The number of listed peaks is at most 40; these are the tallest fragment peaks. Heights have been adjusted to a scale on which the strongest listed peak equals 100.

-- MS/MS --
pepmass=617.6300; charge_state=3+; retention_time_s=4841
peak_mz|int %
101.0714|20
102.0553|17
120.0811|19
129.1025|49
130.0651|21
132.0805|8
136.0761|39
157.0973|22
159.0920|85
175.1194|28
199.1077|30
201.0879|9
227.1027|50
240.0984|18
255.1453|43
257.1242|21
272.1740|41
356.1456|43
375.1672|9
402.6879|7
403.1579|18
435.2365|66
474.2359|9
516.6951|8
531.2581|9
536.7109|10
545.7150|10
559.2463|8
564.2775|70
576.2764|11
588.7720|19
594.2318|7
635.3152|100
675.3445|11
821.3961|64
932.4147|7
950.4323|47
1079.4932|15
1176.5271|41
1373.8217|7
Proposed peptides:
  GVQQYVPEEWAEYPR (high, 99%)
Calculated monoisotopic mass: 1849.8635 Da
Error: +2.5 ppm
Protein: G-protein coupled receptor 37-like 1 (GPR37L1, O60883)
Observed mass: 1849.868 Da
Peak identities: y1 (175.1194), y2 (272.1740), y3 (435.2365), y4 (564.2775), y5 (635.3152), y6 (821.3961), y7 (950.4323), y8 (1079.4932), y9 (1176.5271), y9 2+ (588.7720), b2 (157.0973), b5 (576.2764), b6 (675.3445), y2-NH3 (255.1453), y6-NH3 2+ (402.6879), y7-H2O (932.4147), b5-NH3 (559.2463), a2 (129.1025), int(PE-CO) (199.1077), int(AE) (201.0879), int(PE) (227.1027), int(QQ) (257.1242), int(PEE) (356.1456), immonium Q (101.0714), immonium E (102.0553), immonium Y (136.0761), immonium W (159.0920)

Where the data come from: Species sampled: Homo sapiens. Sample conditions: material: cerebrospinal fluid; method: label-free nanoLC-MS/MS, Q Exactive DDA Top12. Fragmentation was done with HCD.